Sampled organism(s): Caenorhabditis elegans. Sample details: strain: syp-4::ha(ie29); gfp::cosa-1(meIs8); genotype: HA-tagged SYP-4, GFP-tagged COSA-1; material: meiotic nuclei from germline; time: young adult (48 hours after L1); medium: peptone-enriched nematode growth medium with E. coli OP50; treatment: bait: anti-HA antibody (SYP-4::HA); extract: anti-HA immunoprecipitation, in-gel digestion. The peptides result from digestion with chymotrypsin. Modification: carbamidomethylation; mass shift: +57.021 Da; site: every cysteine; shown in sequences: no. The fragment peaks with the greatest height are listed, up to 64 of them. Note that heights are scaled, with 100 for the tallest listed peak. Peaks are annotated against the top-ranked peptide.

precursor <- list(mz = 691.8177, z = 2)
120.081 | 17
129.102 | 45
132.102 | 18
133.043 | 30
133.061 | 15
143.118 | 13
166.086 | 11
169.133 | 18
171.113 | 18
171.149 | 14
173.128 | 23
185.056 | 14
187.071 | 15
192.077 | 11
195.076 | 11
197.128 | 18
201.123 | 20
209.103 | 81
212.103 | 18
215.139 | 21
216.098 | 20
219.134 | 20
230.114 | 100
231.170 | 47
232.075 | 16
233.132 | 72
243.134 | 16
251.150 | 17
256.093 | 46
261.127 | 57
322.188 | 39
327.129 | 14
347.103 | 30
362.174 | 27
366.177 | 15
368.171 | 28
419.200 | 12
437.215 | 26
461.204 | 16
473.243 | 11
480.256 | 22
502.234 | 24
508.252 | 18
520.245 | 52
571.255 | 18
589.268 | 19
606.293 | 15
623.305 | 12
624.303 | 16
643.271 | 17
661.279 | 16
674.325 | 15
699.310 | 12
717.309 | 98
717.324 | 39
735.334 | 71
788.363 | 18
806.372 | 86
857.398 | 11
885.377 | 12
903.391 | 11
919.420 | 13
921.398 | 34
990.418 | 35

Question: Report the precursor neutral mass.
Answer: The value is 1381.621 Da, the product of (m/z − 1.00728) and 2.

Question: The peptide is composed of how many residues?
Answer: 13 residues in total.

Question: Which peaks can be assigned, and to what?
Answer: 132.102 = y1; 133.043 = imm. C(cam); 197.128 = b2-CH4SO; 231.170 = y2; 233.132 = a2; 261.127 = b2; 347.103 = internal-ADC; 362.174 = b3; 419.200 = b4; 502.234 = b5-H2O; 520.245 = b5; 589.268 = b6-H2O; 717.324 = b7-H2O; 735.334 = b7; 788.363 = b8-H2O; 806.372 = b8; 857.398 = b9-CH4SO; 903.391 = b9-H2O; 921.398 = b9

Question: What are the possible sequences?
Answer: M[Oxidation]ITGTSQADCAVL - 99%

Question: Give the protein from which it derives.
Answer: Elongation factor 1-alpha (eef-1A.1, P53013), residues 102 to 114.

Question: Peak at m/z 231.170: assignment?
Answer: The ion y2 accounts for m/z 231.170: the last 2 residues (VL), charge 1+.

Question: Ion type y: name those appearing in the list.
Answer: y1 and y2.